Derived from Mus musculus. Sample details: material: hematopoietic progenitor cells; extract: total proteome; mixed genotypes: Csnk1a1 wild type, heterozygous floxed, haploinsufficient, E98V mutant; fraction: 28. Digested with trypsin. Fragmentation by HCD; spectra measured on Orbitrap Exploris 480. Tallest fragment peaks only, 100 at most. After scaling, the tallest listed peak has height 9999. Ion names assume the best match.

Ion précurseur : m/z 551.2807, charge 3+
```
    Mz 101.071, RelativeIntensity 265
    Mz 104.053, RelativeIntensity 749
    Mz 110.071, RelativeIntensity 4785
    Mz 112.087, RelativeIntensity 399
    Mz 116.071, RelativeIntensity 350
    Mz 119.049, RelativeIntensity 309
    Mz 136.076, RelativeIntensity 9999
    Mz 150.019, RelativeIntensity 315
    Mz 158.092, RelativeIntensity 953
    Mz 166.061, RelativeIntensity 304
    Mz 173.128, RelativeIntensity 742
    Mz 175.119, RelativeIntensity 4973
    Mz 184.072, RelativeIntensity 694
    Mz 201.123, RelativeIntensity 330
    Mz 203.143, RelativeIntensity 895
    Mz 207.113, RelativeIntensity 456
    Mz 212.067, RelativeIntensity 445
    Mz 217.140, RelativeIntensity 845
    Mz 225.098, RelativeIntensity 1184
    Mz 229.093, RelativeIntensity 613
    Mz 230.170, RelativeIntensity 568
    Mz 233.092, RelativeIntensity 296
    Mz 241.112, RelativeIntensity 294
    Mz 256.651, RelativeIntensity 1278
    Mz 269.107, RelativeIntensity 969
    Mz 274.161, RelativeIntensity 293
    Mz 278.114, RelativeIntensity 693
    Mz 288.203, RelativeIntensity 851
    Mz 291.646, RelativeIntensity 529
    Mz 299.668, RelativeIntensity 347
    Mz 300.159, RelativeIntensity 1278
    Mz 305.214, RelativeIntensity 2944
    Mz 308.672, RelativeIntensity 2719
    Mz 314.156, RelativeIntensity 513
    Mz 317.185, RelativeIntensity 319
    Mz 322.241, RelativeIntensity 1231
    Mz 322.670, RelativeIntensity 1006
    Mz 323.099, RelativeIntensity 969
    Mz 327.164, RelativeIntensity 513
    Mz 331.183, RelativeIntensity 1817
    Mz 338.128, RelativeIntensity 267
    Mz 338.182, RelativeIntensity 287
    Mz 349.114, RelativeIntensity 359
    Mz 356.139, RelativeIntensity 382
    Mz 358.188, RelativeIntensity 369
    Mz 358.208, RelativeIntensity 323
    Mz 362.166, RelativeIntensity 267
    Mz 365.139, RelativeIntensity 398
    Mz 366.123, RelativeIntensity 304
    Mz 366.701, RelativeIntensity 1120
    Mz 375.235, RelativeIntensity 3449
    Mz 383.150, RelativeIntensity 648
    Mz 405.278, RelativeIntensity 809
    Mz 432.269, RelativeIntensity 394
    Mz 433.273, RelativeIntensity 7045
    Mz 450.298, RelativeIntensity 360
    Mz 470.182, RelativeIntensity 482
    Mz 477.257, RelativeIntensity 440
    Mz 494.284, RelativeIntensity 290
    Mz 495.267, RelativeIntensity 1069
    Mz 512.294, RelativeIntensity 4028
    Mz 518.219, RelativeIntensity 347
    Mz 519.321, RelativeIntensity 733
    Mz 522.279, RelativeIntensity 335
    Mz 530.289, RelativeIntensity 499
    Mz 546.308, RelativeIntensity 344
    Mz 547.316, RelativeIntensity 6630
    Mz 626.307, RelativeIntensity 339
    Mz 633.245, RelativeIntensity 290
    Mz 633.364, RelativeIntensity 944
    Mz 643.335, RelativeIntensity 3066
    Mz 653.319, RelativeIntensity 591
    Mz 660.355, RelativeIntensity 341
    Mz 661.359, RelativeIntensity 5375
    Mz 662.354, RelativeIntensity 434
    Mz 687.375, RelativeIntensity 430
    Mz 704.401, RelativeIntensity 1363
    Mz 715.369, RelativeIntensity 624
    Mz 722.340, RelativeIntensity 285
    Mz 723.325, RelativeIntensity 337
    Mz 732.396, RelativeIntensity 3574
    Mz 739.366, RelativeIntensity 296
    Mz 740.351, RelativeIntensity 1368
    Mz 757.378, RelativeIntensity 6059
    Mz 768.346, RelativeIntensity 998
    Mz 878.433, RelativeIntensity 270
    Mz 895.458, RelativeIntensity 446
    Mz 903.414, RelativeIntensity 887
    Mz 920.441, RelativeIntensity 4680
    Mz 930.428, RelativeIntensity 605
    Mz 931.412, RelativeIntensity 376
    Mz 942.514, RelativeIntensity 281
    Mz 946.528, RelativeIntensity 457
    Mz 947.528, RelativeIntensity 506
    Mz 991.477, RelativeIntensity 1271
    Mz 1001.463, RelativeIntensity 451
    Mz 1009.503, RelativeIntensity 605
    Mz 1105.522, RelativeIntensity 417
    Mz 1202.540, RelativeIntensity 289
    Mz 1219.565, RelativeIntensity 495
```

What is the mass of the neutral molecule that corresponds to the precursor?
The neutral mass is 1650.820 Da, from (m/z − 1.00728) × 3.

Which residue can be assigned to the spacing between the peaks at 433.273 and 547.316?
Subtraction gives 114.043, which matches the residue mass of asparagine (N) (114.043).

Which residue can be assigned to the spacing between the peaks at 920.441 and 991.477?
Gap 71.036: alanine (A), residue mass 71.037.

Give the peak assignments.
101.07,imm. Q
104.05,imm. M
110.07,imm. H
112.09,imm. R-NH3
136.08,imm. Y
158.09,y1-NH3
173.13,int. SI-CO
175.12,y1
201.12,int. SI
225.10,int. HS
229.09,int. NN
241.11,int. MH-CO
256.65,y4++
269.11,int. MH
278.11,int. YN
288.20,y2
305.21,tag ion
338.13,int. MHS-H2O
338.18,int. HSI
356.14,int. MHS
358.21,y3-NH3
375.24,y3
383.15,int. NMH
405.28,a1
433.27,b1
470.18,int. NMHS
494.28,y4-H2O
495.27,y4-NH3
512.29,y4
519.32,a2
530.29,b2-NH3
547.32,b2
626.31,y5-NH3
633.36,a3
643.34,y5
661.36,b3
704.40,a4
715.37,b4-NH3
732.40,b4
739.37,b10++
740.35,y6-NH3
757.38,y6
878.43,b5-NH3
895.46,b5
903.41,y7-NH3
920.44,y7
991.48,y8
1009.50,b6
1105.52,y9
1202.54,y10-NH3
1219.57,y10

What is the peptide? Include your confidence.
(tmtpro)-QNNAYNMHSIR
Reliability: 99%